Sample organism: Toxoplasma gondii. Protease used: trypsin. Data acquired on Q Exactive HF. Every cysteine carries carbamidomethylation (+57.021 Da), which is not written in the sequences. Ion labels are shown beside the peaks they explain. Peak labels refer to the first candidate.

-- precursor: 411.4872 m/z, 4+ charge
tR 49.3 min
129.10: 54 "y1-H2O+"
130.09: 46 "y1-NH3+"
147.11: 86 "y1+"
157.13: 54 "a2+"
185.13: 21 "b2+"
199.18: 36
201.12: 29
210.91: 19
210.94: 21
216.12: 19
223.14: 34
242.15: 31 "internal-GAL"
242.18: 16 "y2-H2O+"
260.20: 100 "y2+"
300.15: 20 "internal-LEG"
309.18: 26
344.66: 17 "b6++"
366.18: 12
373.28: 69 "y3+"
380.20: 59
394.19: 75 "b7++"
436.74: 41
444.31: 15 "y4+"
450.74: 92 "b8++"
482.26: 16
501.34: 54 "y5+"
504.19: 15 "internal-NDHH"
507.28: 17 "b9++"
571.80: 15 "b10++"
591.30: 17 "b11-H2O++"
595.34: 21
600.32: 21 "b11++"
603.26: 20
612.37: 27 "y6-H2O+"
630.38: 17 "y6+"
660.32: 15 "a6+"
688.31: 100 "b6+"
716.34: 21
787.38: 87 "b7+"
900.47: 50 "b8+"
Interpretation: ALNDHHVLLEGALLK 99%
Mods: none; Matched intensity: 75%; Cleavages seen: 10 of 14; Order taken from the database: A1-L2, N3-H6